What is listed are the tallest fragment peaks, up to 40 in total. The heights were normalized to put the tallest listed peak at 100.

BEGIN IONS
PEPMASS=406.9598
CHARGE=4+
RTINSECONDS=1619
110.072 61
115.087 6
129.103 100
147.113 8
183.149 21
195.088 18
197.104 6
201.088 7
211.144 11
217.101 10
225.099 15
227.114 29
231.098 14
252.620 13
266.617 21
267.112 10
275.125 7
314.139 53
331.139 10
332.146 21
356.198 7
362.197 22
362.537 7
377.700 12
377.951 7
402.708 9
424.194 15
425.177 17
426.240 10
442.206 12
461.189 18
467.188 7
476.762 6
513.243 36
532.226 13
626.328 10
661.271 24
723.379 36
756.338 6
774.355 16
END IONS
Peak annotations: 227.114 -> y2+, 442.206 -> y4+, 513.243 -> y5+, 626.328 -> y6+, 723.379 -> y7+, 362.197 -> y7++, 426.240 -> y8++, 195.088 -> b2+, 332.146 -> b3+, 461.189 -> b4+, 231.098 -> b4++, 532.226 -> b5+, 266.617 -> b5++, 661.271 -> b6+, 331.139 -> b6++, 774.355 -> b7+, 424.194 -> y4-H2O+, 425.177 -> y4-NH3+, 314.139 -> b3-H2O+, 756.338 -> b7-H2O+, 402.708 -> precursor-NH3++++, 183.149 -> int. PL-CO, 197.104 -> int. SH-CO, 201.088 -> int. EA, 211.144 -> int. PL, 225.099 -> int. SH, 267.112 -> int. HE, 275.125 -> int. HH, 467.188 -> int. HEAE, 110.072 -> imm(H)
Best candidate: GHHEAEIKPLAQSHA [high, 99%]
PTMs: none
Chemical formula: C70H109N23O22
Error: -1.0 ppm
Matched intensity: 76%
Precursor neutral mass: 1623.810 Da
Residues whose order the peaks leave open: G1-H2, Q12-S13, H14-A15

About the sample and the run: Organism of origin: Homo sapiens. Acquired with HCD fragmentation.